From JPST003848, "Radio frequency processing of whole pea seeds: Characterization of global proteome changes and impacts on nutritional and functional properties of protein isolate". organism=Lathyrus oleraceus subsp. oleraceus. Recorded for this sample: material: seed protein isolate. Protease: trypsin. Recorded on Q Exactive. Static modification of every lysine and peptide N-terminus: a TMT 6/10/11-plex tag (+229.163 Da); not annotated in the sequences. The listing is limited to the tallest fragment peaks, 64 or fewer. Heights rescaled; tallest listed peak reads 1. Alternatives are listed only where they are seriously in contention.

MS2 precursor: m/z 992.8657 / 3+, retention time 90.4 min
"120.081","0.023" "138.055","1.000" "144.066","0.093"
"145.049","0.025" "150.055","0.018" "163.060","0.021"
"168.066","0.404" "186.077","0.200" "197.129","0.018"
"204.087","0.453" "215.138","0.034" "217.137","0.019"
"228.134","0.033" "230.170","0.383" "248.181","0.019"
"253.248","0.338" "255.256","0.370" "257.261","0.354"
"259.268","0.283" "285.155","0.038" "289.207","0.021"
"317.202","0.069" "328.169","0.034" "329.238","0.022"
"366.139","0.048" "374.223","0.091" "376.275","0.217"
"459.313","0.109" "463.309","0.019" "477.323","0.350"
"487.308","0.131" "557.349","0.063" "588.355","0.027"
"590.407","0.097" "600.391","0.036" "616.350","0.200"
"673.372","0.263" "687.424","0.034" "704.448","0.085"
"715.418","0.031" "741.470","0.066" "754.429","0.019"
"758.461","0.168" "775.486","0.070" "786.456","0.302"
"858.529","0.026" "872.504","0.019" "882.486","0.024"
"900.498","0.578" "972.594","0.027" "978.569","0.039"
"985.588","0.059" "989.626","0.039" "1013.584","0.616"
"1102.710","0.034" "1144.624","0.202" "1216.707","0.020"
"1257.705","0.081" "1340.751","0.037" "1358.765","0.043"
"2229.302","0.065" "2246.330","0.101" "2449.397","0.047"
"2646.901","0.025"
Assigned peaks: {"376.275": "y1+", "477.323": "y2+", "590.407": "y3+", "704.448": "y4+", "775.486": "y5+", "989.626": "y7+", "1102.710": "y8+", "317.202": "b1+", "374.223": "b2+", "487.308": "b3+", "616.350": "b4+", "673.372": "b5+", "786.456": "b6+", "900.498": "b7+", "1013.584": "b8+", "1144.624": "b9+", "1257.705": "b10+", "1358.765": "b11+", "687.424": "y4-NH3+", "758.461": "y5-NH3+", "972.594": "y7-NH3+", "1216.707": "y9-NH3+", "882.486": "b7-H2O+", "1340.751": "b11-H2O+", "289.207": "a1+", "459.313": "a3+", "588.355": "a4+", "872.504": "a7+", "985.588": "a8+", "138.055": "HexNAc fragment", "144.066": "HexNAc fragment", "168.066": "HexNAc-2H2O", "186.077": "HexNAc-H2O", "204.087": "HexNAc", "366.139": "HexHexNAc", "2246.330": "Y0+", "2449.397": "Y1+", "197.129": "int(LT-H2O)", "215.138": "int(LT)", "228.134": "int(LN)", "285.155": "int(GLN)", "230.170": "tag ion"}
Best match: SGLEGLNLMLTLAN[Glycan:HexNAc2Hex2]ITK
Posterior probability: 0.90
Molecular formula: C122[13C]8H224N24[15N]2O49S; Theoretical neutral mass: 2975.5765 Da; Bond coverage: 16 of 16